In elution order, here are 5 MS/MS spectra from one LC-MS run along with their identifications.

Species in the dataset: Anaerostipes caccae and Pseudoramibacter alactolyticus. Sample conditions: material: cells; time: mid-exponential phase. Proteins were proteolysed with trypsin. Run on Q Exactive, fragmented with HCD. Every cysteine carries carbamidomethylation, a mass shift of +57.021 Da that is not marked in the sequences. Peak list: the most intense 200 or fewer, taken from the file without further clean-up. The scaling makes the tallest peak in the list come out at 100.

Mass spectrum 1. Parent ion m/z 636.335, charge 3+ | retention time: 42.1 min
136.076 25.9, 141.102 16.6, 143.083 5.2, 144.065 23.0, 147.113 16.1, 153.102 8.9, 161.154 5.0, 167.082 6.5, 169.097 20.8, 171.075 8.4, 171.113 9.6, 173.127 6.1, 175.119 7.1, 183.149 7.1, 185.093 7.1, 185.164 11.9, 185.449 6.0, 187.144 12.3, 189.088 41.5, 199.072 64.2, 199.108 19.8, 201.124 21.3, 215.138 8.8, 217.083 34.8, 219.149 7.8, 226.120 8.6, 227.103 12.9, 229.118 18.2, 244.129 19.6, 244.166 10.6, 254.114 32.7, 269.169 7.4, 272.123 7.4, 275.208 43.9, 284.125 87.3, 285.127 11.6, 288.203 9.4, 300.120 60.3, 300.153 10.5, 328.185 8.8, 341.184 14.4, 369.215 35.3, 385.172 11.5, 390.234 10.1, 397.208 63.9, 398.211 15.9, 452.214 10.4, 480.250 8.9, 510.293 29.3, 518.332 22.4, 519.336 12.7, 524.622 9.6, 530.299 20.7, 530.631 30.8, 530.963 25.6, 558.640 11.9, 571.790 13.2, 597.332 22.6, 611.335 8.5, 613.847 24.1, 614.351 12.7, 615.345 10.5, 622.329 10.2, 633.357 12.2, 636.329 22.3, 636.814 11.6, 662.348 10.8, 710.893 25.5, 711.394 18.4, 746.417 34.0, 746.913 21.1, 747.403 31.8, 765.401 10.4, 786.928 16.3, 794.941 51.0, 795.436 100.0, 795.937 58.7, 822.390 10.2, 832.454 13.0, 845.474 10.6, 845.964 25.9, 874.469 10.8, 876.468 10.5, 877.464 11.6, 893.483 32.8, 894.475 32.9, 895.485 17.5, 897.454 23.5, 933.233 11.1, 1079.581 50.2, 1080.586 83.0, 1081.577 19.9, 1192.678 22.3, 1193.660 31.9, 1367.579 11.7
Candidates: {"DTTPADIISVFNN[+0.9840]KDKK": "85%", "DTTPADIISVFNNKDKK isolated at M+1": "5%", "DTTPADIISVFN[+0.9840]NKDKK": "5%"}
Calculated mass: 1905.9684 Da
Explained intensity: 50%
Neutral mass: 1905.983 Da
Identified fragments, assuming the first: 795.436 y14^2, 284.125 int. PAD, 1080.586 y9, 199.072 b2-18, 397.208 int. PADI, 300.120 b3-18, 795.937 y14^2 M+1, 275.208 y2, 189.088 a2, 217.083 b2, 894.475 y7, 1193.660 y10, 747.403 y6, 510.293 int. PADII, 845.964 y15^2, 597.332 y10^2, 518.332 y4, 636.329 parent^3, 895.485 y7 M+1, 786.928 y14-17^2, 147.113 y1, 398.211 int. PADI M+1, 519.336 y4 M+1, 633.357 y5, 877.464 y7-18 M+1, 285.127 int. PAD M+1, 385.172 int. TPAD, 615.345 y5-18, 876.468 y7-18, 390.234 y3

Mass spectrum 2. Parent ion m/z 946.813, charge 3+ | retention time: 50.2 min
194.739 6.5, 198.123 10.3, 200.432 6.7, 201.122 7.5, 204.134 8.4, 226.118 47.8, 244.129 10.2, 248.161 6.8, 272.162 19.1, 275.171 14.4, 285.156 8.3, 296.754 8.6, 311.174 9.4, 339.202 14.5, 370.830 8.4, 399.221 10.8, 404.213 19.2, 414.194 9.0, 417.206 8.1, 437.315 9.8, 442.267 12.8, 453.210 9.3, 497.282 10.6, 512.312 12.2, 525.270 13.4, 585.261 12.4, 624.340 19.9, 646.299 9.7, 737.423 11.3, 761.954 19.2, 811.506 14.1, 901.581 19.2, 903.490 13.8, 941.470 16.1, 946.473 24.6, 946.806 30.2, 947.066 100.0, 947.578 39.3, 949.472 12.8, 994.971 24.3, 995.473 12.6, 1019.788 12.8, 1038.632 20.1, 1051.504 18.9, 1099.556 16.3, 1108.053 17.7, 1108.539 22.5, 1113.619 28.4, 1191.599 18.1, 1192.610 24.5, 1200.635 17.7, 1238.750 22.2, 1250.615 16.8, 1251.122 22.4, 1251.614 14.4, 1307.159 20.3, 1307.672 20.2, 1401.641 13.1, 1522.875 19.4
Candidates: {"PQIDAVLICSSTDTHSPISVEAIEAGK": "90%"}
Calculated mass: 2837.4117 Da
Explained intensity: 44%
Neutral mass: 2837.417 Da
Identified fragments: 226.118 b2, 946.806 parent^3, 1113.619 y11, 994.971 y19^2, 1251.122 y24^2 M+1, 1307.159 y25^2, 1307.672 y25^2 M+1, 624.340 b6, 404.213 y4, 1051.504 y20^2, 1200.635 y12, 1108.053 y21^2, 1250.615 y24^2, 1099.556 y21-17^2, 339.202 b3, 1251.614 y24^2 M+2, 275.171 y3, 903.490 y9, 525.270 b5, 995.473 y19^2 M+1, 737.423 b7, 399.221 int. IDAV, 198.123 a2, 204.134 y2, 201.122 int. IS

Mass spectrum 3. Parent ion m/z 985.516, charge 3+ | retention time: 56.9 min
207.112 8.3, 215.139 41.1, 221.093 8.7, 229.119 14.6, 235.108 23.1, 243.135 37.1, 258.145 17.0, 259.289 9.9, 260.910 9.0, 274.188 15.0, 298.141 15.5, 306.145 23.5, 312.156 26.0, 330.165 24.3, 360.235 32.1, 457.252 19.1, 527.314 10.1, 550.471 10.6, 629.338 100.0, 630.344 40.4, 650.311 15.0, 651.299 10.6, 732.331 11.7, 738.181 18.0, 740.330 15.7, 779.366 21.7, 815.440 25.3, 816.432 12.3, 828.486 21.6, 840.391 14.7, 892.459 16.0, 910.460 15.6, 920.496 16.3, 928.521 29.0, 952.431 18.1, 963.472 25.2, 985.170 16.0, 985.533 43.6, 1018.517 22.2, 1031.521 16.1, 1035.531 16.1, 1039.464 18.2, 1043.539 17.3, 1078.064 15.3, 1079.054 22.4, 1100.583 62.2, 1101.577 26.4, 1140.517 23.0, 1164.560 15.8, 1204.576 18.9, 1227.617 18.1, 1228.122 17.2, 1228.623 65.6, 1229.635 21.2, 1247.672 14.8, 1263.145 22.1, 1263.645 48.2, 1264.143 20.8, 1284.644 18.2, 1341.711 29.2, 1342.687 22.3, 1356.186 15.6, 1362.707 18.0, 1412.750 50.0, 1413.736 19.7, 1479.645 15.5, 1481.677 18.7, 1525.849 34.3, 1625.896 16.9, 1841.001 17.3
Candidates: {"LESVAADIEADGGTVLALQGDISVPGDGKR isolated at M+1": "99%"}
Calculated mass: 2952.5040 Da
Explained intensity: 57%
Neutral mass: 2953.526 Da (M+1 peak)
Identified fragments: 629.338 y6, 1228.623 y12, 1100.583 y11, 1412.750 y14, 1263.645 y26^2 M+1, 215.139 a2, 630.344 y6 M+1, 243.135 b2, 1525.849 y15, 360.235 y3, 1341.711 y13, 928.521 y9, 1101.577 y11 M+1, 312.156 b3-18, 815.440 y8, 330.165 b3, 1263.145 y26^2, 1229.635 y12 M+1, 1264.143 y26^2 M+2, 457.252 y4-18, 1227.617 y25^2, 1043.539 y10, 1228.122 y25^2 M+1, 258.145 int. SVA, 920.496 y19^2, 985.170 parent^3, 1356.186 y28^2, 910.460 b9-18, 1078.064 y22^2, 229.119 int. DI

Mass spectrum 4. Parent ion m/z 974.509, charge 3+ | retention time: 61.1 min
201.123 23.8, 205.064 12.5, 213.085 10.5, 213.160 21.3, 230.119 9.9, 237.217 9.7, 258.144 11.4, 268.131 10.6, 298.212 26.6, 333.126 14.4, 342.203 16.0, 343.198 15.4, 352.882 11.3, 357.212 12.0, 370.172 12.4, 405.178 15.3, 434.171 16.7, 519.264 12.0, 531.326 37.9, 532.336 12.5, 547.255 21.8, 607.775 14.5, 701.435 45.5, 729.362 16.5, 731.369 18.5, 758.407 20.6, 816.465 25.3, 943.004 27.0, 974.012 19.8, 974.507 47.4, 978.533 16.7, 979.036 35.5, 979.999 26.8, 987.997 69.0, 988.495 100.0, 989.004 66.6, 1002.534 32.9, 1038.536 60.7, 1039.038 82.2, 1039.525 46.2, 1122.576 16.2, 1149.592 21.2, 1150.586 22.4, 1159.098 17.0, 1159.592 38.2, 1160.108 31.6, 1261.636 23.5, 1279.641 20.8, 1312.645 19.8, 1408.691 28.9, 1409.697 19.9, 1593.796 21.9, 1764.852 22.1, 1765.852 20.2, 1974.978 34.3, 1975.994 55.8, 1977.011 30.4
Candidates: {"VVVTGM[+15.9949]GAITPIGNSVEEFWDGIKQQK isolated at M+2": "90%"}
Calculated mass: 2918.4848 Da
Explained intensity: 60%
Neutral mass: 2920.505 Da (M+2 peak)
Identified fragments: 988.495 y17^2 M+1, 1039.038 y18^2 M+1, 987.997 y17^2, 989.004 y17^2 M+2, 1038.536 y18^2, 1975.994 y17 M+1, 701.435 y6, 1159.592 y21^2 M+1, 531.326 y4, 1974.978 y17, 1002.534 y8, 1977.011 y17 M+2, 298.212 b3, 816.465 y7, 1261.636 y10-17, 1150.586 y21-17^2, 1764.852 y15, 1593.796 y13, 1149.592 y9, 1765.852 y15 M+1, 731.369 b8, 1159.098 y21^2, 343.198 int. GAIT, 405.178 int. VTGM[+15.9949], 357.212 int. VVTG, 258.144 y2-17

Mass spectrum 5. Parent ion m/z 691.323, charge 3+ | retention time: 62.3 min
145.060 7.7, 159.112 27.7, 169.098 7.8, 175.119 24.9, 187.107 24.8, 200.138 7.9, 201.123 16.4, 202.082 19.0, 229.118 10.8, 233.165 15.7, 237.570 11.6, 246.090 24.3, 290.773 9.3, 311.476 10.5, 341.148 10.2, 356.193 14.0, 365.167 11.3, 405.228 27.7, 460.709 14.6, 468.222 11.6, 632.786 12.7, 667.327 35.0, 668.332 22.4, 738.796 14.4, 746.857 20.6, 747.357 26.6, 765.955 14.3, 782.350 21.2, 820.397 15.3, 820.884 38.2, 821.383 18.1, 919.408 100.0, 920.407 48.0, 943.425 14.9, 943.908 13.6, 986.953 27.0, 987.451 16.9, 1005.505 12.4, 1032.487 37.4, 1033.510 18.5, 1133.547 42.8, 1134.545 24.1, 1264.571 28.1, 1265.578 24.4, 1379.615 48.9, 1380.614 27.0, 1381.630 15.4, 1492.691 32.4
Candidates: {"VSGGMFLDMTIHDFDMVR isolated at M+1": "99%"}
Calculated mass: 2069.9373 Da
Explained intensity: 70%
Neutral mass: 2070.947 Da (M+1 peak)
Identified fragments: 919.408 y7, 1379.615 y11, 920.407 y7 M+1, 1133.547 y9, 1032.487 y8, 667.327 y5, 1492.691 y12, 1264.571 y10, 405.228 y3, 159.112 a2, 1380.614 y11 M+1, 747.357 y12^2 M+1, 175.119 y1, 187.107 b2, 1265.578 y10 M+1, 246.090 int. GGM, 1134.545 y9 M+1, 668.332 y5 M+1, 782.350 y6, 746.857 y12^2, 202.082 int. SGG, 201.123 int. LD-28, 820.397 y13^2, 632.786 y10^2, 229.118 int. LD, 169.098 b2-18, 145.060 int. SG